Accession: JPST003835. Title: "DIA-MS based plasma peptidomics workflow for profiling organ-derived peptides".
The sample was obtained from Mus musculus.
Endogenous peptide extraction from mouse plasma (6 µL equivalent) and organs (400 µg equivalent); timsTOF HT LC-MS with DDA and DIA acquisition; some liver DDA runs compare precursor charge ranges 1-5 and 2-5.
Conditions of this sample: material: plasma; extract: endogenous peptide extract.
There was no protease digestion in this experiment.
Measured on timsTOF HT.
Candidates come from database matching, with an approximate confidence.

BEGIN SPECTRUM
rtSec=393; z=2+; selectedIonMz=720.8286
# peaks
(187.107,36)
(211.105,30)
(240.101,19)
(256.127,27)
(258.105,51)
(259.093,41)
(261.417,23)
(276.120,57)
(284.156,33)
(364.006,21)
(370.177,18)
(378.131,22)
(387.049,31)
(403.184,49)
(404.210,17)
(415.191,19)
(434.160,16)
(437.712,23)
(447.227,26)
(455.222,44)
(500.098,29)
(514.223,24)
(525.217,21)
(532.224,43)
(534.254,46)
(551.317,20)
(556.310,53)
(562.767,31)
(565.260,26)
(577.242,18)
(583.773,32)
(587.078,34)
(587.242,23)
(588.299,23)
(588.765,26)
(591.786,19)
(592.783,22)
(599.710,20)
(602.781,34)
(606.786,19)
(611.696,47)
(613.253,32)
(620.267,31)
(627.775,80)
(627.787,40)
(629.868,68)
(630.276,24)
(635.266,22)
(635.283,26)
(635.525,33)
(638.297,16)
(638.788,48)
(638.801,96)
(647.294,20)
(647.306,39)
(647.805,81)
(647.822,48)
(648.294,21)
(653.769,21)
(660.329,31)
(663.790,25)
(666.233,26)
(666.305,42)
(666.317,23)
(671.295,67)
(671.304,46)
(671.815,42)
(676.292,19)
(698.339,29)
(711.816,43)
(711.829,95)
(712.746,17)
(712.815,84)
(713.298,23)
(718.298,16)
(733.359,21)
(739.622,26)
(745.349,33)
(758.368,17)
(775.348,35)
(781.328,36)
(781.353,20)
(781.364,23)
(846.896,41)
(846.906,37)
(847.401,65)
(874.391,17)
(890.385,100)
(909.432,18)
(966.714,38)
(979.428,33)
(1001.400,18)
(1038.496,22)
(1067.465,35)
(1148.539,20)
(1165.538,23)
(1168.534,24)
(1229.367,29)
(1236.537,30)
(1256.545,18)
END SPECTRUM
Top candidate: VSSEEKDDFKQE (0.99)
Elemental formula: C60H93N15O26; Monoisotopic mass: 1439.6416 Da; Error: +0.7 ppm; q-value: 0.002; Protein match: Osteopontin (Spp1, P10923); Organism: Mus musculus; Measured neutral mass: 1439.643 Da
Fragment annotation: 276.120 = y2 +QE, 404.210 = y3 +K, 666.305 = y5 +DF, 781.328 = y6 +D, 909.432 = y7 +K, 455.222 = y7^2, 627.775 = y10^2 +SEE, 671.295 = y11^2 +S, 187.107 = b2 +VS, 403.184 = b4 +SE, 532.224 = b5 +E, 660.329 = b6 +K, 775.348 = b7 +D, 890.385 = b8 +D, 1165.538 = b10 +FK, 647.306 = b11^2 +Q, 258.105 = y2-18, 259.093 = y2-17, 534.254 = y4-17, 648.294 = y5-18, 1236.537 = y10-18, 256.127 = b3-18, 514.223 = b5-18, 638.297 = b11-18^2, 638.788 = b11-17^2, 711.829 = precursor-18^2, 378.131 = internal DDF